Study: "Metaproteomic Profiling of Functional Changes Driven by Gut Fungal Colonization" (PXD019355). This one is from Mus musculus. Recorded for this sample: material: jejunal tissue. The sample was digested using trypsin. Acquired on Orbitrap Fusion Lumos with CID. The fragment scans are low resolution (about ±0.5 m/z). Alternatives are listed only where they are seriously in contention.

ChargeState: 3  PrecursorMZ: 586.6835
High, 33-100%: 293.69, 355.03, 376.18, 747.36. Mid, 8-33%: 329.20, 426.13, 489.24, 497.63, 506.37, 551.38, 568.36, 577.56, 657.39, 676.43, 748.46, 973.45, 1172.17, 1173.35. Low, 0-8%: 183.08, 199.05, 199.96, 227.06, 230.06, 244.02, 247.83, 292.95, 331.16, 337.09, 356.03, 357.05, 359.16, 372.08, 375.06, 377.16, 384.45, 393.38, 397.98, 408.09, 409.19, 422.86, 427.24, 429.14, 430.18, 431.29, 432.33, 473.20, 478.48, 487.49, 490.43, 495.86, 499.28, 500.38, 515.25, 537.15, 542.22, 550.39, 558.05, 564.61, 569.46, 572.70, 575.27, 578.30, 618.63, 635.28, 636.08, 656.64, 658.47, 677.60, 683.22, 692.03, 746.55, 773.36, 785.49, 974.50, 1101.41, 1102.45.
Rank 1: [+229.1629]-FLWAPEQAPLK[+229.1629] [99%]
Mods: a TMT 6/10/11-plex tag on the N-terminus and a TMT 6/10/11-plex tag on K11
Chemical formula: C80[13C]8H134N16[15N]2O19
Monoisotopic mass: 1757.0282 Da
Matched intensity: 64%
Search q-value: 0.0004
Protein: Destrin (Dstn, Q9R0P5)
Protein's organism: Mus musculus
Neutral mass: 1757.029 Da
Termini: one end was not made by the enzyme
Matched peaks: 293.69 y3++, 329.20 y4++, 376.18 y1, 393.38 y5++, 422.86 b5++, 489.24 y2, 490.43 y2 iso1, 497.63 y7-NH3++ or y7-H2O++, 506.37 y7++, 551.38 b7++, 568.36 y3-H2O, 569.46 y3-H2O iso1, 657.39 y4, 658.47 y4 iso1, 676.43 b3, 677.60 b3 iso1, 747.36 b4, 748.46 b4 iso1, 785.49 y5, 973.45 b6, 974.50 b6 iso1, 1101.41 b7, 1102.45 b7 iso1